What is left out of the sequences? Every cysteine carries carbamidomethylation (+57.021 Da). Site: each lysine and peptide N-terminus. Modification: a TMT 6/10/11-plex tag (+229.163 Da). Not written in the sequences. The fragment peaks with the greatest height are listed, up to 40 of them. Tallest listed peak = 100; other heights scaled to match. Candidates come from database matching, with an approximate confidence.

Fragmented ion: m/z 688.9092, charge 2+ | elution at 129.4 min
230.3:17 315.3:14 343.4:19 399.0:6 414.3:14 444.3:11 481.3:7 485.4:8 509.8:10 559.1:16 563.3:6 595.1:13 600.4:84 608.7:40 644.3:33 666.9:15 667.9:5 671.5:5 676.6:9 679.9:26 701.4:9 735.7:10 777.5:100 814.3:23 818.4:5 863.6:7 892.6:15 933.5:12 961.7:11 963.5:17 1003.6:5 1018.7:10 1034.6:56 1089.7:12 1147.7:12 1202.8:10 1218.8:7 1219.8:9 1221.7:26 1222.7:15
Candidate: IAADTLFGALR
Conf.: very high, 99%
Lower-ranked matches: none in contention
Modified residues: only the fixed ones | Mass error: +0.9 ppm | Share of listed intensity explained: 58% | Cleavages seen: 10 of 10 | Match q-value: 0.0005 | Precursor neutral mass: 1375.804 Da | Peptide ends: one end was not made by the enzyme
What each peak is:
m/z 315.3: a1
m/z 343.4: b1
m/z 414.3: b2
m/z 485.4: b3
m/z 563.3: y5
m/z 600.4: b4
m/z 676.6: y6
m/z 679.9: precursor-H2O²⁺
m/z 701.4: b5
m/z 777.5: y7
m/z 892.6: y8
m/z 961.7: b7
m/z 963.5: y9
m/z 1018.7: b8
m/z 1034.6: y10
m/z 1089.7: b9
m/z 1202.8: b10

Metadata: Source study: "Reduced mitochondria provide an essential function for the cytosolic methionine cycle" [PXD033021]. Material from Paratrimastix pyriformis was analysed. Sample details: material: cells; tmt channels: differential centrifugation subcellular fractions (LOPIT). Enzymatic digestion was performed using trypsin. Fragmentation by CID; spectra measured on Orbitrap Fusion. MS2 resolution: low (0.5 m/z tolerance).